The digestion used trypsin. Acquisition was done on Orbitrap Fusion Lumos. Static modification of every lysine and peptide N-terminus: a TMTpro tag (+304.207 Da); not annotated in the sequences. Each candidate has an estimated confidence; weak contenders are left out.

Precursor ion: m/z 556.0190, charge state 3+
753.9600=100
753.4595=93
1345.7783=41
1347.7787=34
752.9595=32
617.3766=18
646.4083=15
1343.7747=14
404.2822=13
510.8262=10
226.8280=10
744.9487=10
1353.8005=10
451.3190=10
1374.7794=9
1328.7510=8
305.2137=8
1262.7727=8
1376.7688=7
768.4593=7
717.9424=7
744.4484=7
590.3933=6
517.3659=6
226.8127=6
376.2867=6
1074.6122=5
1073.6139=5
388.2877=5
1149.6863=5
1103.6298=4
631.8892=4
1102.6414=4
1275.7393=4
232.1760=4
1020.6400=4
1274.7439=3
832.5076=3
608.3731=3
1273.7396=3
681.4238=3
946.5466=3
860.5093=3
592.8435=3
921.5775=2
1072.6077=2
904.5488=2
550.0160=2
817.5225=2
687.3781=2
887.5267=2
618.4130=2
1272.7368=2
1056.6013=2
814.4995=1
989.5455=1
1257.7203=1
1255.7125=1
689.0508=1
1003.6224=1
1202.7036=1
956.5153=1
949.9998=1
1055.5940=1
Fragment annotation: [(305.2137, "tag ion"), (376.2867, "a(1)"), (404.2822, "b(1)"), (451.3190, "y(1)"), (510.8262, "y(6) 2+"), (517.3659, "b(2)"), (550.0160, "parent-H2O 3+"), (590.3933, "y(2)-NH3"), (608.3731, "b(8) 2+"), (618.4130, "a(3)"), (631.8892, "y(8) 2+"), (646.4083, "b(3)"), (814.4995, "b(5)-H2O"), (817.5225, "y(4)-NH3"), (832.5076, "b(5)"), (904.5488, "y(5)-NH3"), (921.5775, "y(5)"), (946.5466, "b(6)"), (1003.6224, "y(6)-NH3"), (1020.6400, "y(6)"), (1149.6863, "y(7)"), (1262.7727, "y(8)")]
Possible sequences:
1) VLEVSNLRK [0.99]
Molecular formula: C62[13C]14H134N16[15N]4O20; Monoisotopic mass: 1665.0434 Da; Bond coverage: 7 of 8; Precursor neutral mass: 1665.035 Da